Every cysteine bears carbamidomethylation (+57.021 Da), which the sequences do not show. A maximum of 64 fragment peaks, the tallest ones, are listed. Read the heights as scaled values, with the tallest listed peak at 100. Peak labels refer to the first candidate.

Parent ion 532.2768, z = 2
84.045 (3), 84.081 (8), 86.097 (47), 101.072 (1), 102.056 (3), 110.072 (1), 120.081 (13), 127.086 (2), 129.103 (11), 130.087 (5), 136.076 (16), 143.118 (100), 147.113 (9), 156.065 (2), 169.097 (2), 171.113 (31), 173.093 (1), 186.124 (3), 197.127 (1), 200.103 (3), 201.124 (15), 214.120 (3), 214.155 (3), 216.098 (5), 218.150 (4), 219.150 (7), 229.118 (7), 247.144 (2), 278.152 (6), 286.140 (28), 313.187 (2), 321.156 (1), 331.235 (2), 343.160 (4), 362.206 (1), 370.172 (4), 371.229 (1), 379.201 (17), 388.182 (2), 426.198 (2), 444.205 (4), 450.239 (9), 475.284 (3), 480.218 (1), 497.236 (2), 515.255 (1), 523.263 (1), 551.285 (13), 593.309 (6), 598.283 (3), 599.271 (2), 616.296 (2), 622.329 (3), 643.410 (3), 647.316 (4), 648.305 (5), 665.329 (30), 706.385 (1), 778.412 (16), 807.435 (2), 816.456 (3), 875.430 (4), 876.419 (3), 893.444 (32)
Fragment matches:
| m/z | ion |
|---|---|
| 147.11 | y1 +K |
| 278.15 | y2 +M |
| 379.20 | y3 +T |
| 450.24 | y4 +A |
| 551.29 | y5 +T |
| 665.33 | y6 +N |
| 778.41 | y7 +L |
| 893.44 | y8 +D |
| 171.11 | b2 +GL |
| 286.14 | b3 +D |
| 129.10 | y1-H2O |
| 130.09 | y1-NH3 |
| 647.32 | y6-H2O |
| 648.31 | y6-NH3 |
| 875.43 | y8-H2O |
| 876.42 | y8-NH3 |
| 143.12 | a2 |
| 173.09 | int. TA |
| 201.12 | int. LD-CO |
| 216.10 | int. NT |
| 229.12 | int. LD |
| 343.16 | int. DLN |
| 388.18 | int. NTAT |
| 84.08 | Imm-K-NH3 |
| 86.10 | Imm-L/I |
Hits:
1. GLDLNTATMK [near certain, 99%]
Monoisotopic mass: 1062.5379 Da | Mass error: +1.0 ppm | Intensity explained: 78% | Cleavages seen: 8 of 9 | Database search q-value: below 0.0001 | Source protein: Rab GDP dissociation inhibitor (BJF96_g142, A0A2J8CHB7) | Location: 169-178 | Taxon: Verticillium dahliae

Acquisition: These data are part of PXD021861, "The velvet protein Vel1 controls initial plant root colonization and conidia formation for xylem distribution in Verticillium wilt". Sample species: Verticillium dahliae JR2. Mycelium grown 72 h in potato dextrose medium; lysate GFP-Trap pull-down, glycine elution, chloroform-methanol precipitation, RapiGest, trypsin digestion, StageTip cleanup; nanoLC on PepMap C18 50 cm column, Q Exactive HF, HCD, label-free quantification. Conditions of this sample: strain: JR2; material: mycelium; medium: potato dextrose medium; time: 72 h growth; extract: GFP-Trap affinity pull-down. The protease used was trypsin. MS/MS acquired on Q Exactive HF. Note that fragments of known charge are reported as if singly charged.